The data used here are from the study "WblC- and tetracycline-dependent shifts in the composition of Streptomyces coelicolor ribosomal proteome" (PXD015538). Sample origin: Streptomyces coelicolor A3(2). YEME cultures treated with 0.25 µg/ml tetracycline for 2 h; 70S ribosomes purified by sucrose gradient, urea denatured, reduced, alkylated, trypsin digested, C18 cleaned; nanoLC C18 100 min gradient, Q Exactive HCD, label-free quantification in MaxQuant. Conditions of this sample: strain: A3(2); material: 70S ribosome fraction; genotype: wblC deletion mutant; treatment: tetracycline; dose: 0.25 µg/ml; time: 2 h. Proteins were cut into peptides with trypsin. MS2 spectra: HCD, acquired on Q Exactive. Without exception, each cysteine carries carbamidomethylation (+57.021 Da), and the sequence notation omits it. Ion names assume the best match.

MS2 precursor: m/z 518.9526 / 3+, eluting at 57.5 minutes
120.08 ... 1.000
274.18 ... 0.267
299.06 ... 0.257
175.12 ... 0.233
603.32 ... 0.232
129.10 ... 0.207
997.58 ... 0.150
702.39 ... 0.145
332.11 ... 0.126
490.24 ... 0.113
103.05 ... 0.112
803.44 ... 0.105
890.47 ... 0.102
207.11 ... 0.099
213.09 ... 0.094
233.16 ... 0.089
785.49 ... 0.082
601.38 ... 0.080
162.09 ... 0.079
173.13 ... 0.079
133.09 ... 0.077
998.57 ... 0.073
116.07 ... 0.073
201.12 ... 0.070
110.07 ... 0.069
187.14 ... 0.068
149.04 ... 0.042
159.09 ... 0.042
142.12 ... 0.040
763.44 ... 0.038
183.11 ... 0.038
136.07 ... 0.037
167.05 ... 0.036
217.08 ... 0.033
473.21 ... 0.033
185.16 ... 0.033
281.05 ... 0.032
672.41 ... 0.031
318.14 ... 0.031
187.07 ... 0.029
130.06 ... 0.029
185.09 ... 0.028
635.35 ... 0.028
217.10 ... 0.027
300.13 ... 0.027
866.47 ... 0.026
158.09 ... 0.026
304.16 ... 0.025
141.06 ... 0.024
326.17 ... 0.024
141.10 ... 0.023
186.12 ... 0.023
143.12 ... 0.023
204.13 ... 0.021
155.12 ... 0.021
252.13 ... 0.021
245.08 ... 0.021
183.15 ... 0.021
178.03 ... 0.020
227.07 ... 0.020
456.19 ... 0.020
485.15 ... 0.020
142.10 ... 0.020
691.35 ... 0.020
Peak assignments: 158.09 y1-NH3 | 175.12 y1 | 187.14 a2 | 601.38 y6 | 672.41 y7 | 785.49 y8 | 997.58 y10
Best hit: ITDDIPDLAAGKLGR
ID confidence: probable
Mods: none
Monoisotopic mass: 1553.8413 Da
Mass error: -3.4 ppm
Intensity explained: 13%
Backbone bonds with an ion: 5 of 14
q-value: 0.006
Organism: Streptomyces coelicolor